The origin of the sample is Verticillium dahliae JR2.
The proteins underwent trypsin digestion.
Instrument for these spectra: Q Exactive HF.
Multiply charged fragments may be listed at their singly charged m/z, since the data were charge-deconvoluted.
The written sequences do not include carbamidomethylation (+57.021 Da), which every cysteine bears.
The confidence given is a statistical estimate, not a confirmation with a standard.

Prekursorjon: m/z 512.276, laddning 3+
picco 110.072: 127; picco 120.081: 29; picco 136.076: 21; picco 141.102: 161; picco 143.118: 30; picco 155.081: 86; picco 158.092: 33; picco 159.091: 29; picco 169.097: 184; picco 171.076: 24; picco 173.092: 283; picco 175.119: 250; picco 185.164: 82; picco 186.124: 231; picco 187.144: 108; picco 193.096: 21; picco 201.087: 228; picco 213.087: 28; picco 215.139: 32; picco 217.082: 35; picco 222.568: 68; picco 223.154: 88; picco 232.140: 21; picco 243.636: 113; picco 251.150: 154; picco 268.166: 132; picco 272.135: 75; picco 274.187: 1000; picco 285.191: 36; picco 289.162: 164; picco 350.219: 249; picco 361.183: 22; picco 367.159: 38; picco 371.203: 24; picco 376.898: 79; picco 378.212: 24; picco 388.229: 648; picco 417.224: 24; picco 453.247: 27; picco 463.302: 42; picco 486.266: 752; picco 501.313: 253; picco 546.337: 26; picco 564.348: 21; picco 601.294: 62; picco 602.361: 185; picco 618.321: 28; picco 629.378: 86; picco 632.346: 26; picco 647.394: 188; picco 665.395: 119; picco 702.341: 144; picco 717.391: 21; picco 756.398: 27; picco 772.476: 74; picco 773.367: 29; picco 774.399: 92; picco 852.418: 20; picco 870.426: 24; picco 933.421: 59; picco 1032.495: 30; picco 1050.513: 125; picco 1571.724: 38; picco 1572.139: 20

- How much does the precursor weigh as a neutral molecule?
  Applying (m/z − 1.00728) × 3 yields 1533.806 Da.

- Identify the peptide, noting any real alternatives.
  * LVHLTTPATDPDVR - highly likely

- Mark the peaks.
  m/z 274.187: y2
m/z 486.266: y4
m/z 173.092: int AT
m/z 175.119: y1
m/z 350.219: b3
m/z 647.394: b6-18
m/z 169.097: int PA
m/z 141.102: int PA-28
m/z 251.150: int HL
m/z 702.341: y6
m/z 110.072: immonium H
m/z 665.395: b6
m/z 243.636: y4(2+)
m/z 187.144: int LT-28
m/z 223.154: int HL-28
m/z 155.081: int AT-18
m/z 185.164: a2
m/z 601.294: y5
m/z 463.302: b4
m/z 217.082: int TD
m/z 158.092: y1-17
m/z 215.139: int LT
m/z 213.087: int DP
m/z 453.247: int HLTT
m/z 546.337: b5-18
m/z 371.203: y3-18
m/z 870.426: y8
m/z 564.348: b5
m/z 852.418: y8-18